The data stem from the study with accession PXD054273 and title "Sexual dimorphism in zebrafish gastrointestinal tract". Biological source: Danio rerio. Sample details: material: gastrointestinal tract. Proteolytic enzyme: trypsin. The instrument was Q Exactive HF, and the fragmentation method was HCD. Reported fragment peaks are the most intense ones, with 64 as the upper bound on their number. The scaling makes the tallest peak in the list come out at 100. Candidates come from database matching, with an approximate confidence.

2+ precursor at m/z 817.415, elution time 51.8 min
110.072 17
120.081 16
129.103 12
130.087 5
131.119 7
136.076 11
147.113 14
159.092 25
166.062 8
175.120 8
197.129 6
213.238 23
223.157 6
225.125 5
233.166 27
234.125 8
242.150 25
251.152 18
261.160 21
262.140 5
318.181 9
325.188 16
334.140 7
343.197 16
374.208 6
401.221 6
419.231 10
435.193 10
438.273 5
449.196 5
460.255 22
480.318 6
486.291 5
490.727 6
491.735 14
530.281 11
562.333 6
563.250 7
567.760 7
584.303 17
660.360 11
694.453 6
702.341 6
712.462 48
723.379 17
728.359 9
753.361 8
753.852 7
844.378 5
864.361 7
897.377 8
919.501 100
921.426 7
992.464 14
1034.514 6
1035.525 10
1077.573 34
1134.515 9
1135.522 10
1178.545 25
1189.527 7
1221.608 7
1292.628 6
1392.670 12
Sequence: LQTIWADEDKTWK (very high)
Chemical formula: C75H112N18O23
Monoisotopic mass: 1632.8148 Da
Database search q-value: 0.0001
Explained peaks: y1-H2O 129.103, y1-NH3 130.087, y1 147.113, W immonium 159.092, b2-NH3 225.125, b2 242.150, b3-H2O 325.188, b3 343.197, int TIW 401.221, b4-H2O 438.273, y4 562.333, y7 921.426, y8 992.464, y9 1178.545, y11 1392.670